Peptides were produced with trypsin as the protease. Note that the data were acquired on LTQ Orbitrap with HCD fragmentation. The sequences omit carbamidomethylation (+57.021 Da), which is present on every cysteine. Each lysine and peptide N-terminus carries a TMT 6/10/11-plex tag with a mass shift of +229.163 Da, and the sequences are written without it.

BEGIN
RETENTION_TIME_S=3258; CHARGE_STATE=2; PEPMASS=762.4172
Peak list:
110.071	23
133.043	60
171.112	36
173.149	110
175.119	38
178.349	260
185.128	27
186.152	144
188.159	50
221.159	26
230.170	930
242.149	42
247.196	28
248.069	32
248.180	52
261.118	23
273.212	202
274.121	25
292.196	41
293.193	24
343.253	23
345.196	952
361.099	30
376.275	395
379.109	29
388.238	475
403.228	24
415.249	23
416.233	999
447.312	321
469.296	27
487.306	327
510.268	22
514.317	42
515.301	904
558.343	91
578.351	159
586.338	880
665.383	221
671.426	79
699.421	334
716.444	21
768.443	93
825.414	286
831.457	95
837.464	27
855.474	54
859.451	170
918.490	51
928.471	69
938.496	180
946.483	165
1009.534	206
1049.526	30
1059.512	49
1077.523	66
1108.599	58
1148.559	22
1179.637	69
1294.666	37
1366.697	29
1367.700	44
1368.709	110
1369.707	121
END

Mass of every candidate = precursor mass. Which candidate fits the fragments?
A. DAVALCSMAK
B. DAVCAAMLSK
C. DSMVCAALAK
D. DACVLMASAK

A fits best.

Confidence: 99%
Annotated peaks:
  376.275 y1
  447.312 y2
  578.351 y3
  665.383 y4
  825.414 y5
  938.496 y6
  1009.534 y7
  1108.599 y8
  1179.637 y9
  345.196 b1
  416.233 b2
  515.301 b3
  586.338 b4
  699.421 b5
  859.451 b6
  946.483 b7
  1077.523 b8
  1148.559 b9
  928.471 b7-H2O
  1059.512 b8-H2O
  388.238 a2
  487.306 a3
  558.343 a4
  671.426 a5
  831.457 a6
  918.490 a7
  1049.526 a8
  171.112 internal AV
  185.128 internal AL
  242.149 internal AVA
  248.069 internal CS
  274.121 internal LC
  361.099 internal CSM-H2O
  379.109 internal CSM
  133.043 immonium C(cam)
  230.170 tag ion